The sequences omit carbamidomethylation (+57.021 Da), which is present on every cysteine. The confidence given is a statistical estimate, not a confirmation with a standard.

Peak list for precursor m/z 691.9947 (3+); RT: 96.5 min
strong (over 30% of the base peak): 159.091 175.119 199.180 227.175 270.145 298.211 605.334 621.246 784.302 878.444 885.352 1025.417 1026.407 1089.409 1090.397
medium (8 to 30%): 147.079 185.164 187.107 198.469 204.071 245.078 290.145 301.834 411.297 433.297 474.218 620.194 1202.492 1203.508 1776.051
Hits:
* SSLADVLSVIGM[+15.9949]TYSDEDR (90%)
Modifications: oxidation on M12
Mass error: +2.4 ppm
Explained intensity: 38%
Backbone bonds with an ion: 8 of 18
Observed mass: 2072.962 Da
Peak assignments: {"a2": 147.08, "y1": 175.12, "b3-H2O": 270.15, "y2": 290.15, "b5": 474.22, "y5": 621.25, "y6": 784.30, "y7": 885.35, "y9-CH4SO": 1025.42, "y9": 1089.41, "y10": 1202.49}
Probably co-isolated: ILALIGDEEELWSPYGIR [z=3] - b2 227.18, b3 298.21, b4 411.30, y5 605.33, y7 878.44

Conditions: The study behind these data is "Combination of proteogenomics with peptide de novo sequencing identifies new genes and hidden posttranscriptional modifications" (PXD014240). The biological material was derived from Sordaria macrospora. Sample conditions: strain: R19027 (wild type); genotype: wild type; genome: PRJNA391581; material: mycelium; time: 7 days; medium: BMM liquid medium; method: trypsin digestion, pH 8. The enzyme used for digestion was trypsin.